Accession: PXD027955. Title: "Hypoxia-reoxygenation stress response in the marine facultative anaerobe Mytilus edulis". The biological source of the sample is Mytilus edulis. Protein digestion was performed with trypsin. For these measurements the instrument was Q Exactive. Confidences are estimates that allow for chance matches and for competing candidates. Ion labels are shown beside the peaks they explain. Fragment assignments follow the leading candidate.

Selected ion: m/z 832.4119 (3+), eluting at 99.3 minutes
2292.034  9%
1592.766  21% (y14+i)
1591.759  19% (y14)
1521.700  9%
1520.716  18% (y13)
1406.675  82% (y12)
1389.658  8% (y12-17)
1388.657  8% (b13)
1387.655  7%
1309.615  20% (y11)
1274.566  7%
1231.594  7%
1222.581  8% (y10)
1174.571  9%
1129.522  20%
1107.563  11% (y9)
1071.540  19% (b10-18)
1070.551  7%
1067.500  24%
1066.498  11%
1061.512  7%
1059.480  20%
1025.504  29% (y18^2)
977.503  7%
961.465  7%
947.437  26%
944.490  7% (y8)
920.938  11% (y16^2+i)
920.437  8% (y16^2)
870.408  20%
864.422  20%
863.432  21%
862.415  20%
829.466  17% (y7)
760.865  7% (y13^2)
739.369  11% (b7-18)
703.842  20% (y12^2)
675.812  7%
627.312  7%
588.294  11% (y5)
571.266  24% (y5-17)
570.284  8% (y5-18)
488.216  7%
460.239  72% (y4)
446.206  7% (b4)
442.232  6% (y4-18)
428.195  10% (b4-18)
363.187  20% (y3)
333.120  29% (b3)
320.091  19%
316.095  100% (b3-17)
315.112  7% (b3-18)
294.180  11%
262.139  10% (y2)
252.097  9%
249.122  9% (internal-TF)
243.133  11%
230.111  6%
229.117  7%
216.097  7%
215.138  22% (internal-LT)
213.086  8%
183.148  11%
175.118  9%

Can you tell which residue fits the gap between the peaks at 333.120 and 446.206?
The residue matching the gap of 113.086 is leucine or isoleucine (L/I), residue mass 113.084.

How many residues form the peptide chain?
Peptide length = 22 residues.

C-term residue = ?
Lysine, K.

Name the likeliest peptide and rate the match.
QGM(+15.99)LPLTFANPSDYDKIQPTDK (secure, 99%)